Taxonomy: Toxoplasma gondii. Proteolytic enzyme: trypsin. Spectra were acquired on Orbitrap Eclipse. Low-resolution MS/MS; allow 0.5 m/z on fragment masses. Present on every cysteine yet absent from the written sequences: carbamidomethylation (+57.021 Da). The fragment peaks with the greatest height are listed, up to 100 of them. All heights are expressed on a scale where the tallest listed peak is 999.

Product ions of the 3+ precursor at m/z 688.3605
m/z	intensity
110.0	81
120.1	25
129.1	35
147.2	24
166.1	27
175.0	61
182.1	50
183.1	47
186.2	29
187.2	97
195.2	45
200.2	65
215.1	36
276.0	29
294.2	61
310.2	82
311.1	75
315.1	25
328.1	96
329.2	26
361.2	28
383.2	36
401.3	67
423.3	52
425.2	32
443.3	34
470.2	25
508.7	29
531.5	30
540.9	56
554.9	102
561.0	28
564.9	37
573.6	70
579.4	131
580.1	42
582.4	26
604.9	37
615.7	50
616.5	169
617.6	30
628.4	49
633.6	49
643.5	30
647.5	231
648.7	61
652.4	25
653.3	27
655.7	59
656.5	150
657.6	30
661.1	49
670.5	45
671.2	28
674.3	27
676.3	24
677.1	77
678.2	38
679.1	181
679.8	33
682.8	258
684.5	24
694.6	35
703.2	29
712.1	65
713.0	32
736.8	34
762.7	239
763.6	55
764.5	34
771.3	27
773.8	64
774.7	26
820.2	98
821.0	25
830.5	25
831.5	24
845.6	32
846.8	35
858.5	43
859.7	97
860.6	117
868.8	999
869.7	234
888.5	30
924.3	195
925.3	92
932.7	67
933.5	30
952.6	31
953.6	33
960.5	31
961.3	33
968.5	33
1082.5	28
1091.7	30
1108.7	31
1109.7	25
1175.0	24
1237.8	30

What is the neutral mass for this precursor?
Mass (neutral) 2062.060 Da, computed as (m/z − 1.00728) × 3.

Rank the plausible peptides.
QAQPDTEGKPSTVFVFRR
How sure: 99%
Also possible: none

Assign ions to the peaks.
120.1 [imm. F], 175.0 [y1], 182.1 [b2-H2O], 200.2 [b2], 310.2 [b3-H2O], 328.1 [b3], 425.2 [b4], 554.9 [y9^2+], 579.4 [y15^3+], 647.5 [y11^2+], 762.7 [y13^2+], 820.2 [y14^2+], 859.7 [y15-H2O^2+], 868.8 [y15^2+], 924.3 [y7 or y16-NH3^2+], 1108.7 [y9], 1109.7 [y9 M+1]

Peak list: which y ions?
y1, y9, y11, y13, y14 and y15.

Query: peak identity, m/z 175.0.
Ion: y1. m/z: 175.0. Corresponds to the last residue (R), charge 1+.

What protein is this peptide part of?
Rhoptry metalloprotease toxolysin TLN1 (TLN1, S8G9G0), residues 1271 to 1288.

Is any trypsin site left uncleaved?
1 altogether: after R17.